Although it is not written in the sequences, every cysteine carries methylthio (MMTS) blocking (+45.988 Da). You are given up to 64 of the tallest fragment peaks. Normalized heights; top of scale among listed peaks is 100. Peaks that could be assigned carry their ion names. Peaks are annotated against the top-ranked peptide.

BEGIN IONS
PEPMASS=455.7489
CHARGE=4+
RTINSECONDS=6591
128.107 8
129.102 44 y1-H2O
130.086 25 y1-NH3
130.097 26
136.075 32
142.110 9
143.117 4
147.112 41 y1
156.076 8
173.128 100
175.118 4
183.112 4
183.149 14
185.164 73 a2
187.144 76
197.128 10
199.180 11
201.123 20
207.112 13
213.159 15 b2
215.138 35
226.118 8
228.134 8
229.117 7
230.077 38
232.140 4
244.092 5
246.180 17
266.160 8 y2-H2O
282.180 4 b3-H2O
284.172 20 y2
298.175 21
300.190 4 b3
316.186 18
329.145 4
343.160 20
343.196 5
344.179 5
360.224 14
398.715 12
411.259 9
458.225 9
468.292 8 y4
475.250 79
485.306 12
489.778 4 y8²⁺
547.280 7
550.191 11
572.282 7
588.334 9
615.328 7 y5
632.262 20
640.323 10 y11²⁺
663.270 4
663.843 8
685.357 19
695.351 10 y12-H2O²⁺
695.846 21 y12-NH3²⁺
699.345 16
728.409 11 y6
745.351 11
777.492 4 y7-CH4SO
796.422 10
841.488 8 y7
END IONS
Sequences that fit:
1) VISIQGDEHLIM(ox)ALHK [0.99]
Elemental formula: C80H134N22O24S; Precursor mass error: +0.2 ppm; Cleavages seen: 10 of 15; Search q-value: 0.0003

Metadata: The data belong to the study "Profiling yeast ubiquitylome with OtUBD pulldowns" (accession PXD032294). The sample comes from Saccharomyces cerevisiae. The sample: material: whole cell lysate, affinity pulldown eluate; medium: YPD; time: mid-exponential phase. Proteolytic enzyme: trypsin. Recorded on Q Exactive.